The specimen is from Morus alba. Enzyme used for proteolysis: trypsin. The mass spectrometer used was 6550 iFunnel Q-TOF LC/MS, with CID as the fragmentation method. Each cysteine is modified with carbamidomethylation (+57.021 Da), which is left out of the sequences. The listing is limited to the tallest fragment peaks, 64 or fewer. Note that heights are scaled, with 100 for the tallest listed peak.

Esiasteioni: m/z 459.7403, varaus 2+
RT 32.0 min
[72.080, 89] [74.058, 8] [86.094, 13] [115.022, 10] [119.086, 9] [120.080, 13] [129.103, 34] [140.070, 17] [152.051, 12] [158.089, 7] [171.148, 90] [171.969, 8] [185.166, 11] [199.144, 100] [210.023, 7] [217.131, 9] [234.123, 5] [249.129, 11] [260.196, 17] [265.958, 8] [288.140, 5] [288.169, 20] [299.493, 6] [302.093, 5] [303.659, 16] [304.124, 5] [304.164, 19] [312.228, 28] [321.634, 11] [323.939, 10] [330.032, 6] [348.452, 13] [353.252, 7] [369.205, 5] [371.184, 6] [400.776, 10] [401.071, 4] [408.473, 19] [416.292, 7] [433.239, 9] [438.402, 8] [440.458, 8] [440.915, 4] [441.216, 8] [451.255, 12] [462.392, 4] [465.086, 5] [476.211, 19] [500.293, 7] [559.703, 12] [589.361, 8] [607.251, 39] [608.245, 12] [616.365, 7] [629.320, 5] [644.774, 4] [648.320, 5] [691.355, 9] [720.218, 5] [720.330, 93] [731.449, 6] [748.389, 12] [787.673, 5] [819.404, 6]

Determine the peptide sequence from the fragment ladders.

The 2+ precursor at m/z 459.7403 corresponds to a neutral mass of 917.466 Da.

y series (read from the C-terminus; start 19.018, water plus a proton):
y2 304.164: +285.146 = a gap consistent with E + R, or V + W
y4 476.211: +172.047 = a gap consistent with D + G
y5 607.251: +131.040 = M
y6 720.330: +113.079 = L/I
y7 819.404: +99.074 = V
Step from the last y ion to MH+: 99.07 = V

Beginning at a proton (1.007), read the b ions from the N-terminus:
b2 199.144: +198.137 = tentatively V + V
b3 312.228: +113.084 = L/I
b5 500.293: +188.065 = a gap consistent with G + M, or S + T
The whole peptide (MH+ - H2O) lies 400.17 above the last b ion, matching an unresolved gap

b 500.293 plus y 476.211 differs from the neutral mass plus two protons by 57.02 = G
b 500.293 plus y 304.164 differs from the neutral mass plus two protons by 115.02 = D

That gives VVLMGD[285.146]; these steps do not settle the rest. Leu and Ile weigh the same, so both are written L.

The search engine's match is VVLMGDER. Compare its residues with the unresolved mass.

ER weighs 285.144, for the gap of 285.146.
The peptide's calculated mass is 917.464 Da.

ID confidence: very strong, 99%
Peak annotations:
ion	m/z
b2	199.144
y6	720.330
a2	171.148
imm(V)	72.080
y5	607.251
b3	312.228
y4	476.211
y2	304.164
imm(L/I)	86.094
b5	500.293
y7	819.404
y5^2+	304.124